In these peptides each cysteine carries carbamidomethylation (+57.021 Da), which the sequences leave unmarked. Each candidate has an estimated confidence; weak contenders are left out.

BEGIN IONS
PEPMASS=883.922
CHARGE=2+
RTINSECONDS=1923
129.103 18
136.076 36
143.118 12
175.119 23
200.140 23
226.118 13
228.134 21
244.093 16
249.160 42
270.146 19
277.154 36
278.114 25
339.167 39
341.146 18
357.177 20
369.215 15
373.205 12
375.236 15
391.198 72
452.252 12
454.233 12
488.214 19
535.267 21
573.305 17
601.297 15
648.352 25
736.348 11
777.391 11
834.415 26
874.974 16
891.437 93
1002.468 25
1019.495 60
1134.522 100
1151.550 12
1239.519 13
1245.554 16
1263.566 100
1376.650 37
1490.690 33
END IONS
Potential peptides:
* IYNLEDQGGELCSLR, probability 0.99
Modified residues: only the fixed ones; Bonds covered: 12 of 14; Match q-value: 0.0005; Protein: Histidine--tRNA ligase, mitochondrial (HTS1, P07263); Residues: 113-127; Taxon: Saccharomyces cerevisiae; Observed mass: 1765.829 Da; Termini: one end was not made by the enzyme; Residues whose order the peaks leave open: I1-Y2, S13-L14
Interpreted peaks: 1134.52 (y10), 1263.57 (y11), 891.44 (y8), 391.20 (b3), 1019.50 (y9), 249.16 (a2), 339.17 (internal NLE-18), 1376.65 (y12), 136.08 (imm Y), 277.15 (b2), 1490.69 (y13), 834.42 (y7), 1002.47 (y9-17), 278.11 (internal YN), 648.35 (y5), 200.14 (internal NL-28), 175.12 (y1), 535.27 (y4), 228.13 (internal NL), 357.18 (internal NLE), 1245.55 (y11-18), 244.09 (internal DQ), 375.24 (y3), 777.39 (y6)

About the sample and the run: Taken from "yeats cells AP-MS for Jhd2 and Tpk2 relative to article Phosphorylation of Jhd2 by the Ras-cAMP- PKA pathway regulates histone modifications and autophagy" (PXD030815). This sample is of Saccharomyces cerevisiae origin. Recorded for this sample: material: affinity-purified protein complexes from cell lysate; medium: YPD rich medium; time: grown to OD600 1.0; extract: anti-FLAG or IgG bead affinity purification, on-bead trypsin digest. Enzyme used for proteolysis: trypsin. Run on Q Exactive HF, fragmented with HCD.